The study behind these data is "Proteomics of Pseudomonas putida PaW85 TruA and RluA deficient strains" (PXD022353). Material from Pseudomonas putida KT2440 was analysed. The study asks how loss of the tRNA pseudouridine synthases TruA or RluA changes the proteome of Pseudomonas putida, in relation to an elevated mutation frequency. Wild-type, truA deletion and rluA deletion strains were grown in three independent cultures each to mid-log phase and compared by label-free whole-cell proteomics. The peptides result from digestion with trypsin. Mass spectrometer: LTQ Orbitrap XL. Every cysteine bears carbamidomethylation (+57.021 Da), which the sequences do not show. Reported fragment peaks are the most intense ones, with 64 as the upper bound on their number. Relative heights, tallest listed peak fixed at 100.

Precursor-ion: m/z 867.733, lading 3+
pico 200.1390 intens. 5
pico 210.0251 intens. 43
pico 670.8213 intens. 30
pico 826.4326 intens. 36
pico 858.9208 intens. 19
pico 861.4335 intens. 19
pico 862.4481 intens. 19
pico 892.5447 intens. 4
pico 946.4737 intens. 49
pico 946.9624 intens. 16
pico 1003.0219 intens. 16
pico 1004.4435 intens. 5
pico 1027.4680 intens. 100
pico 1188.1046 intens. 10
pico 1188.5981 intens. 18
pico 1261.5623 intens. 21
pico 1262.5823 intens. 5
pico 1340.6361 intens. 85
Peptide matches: {"SKNGSECLQWAPSESNPDLEQPK": "toss-up"}
Peak assignments: 826.43 y7, 1340.64 y12, 670.82 y12^2, 1004.44 b9, 1261.56 b11 +WA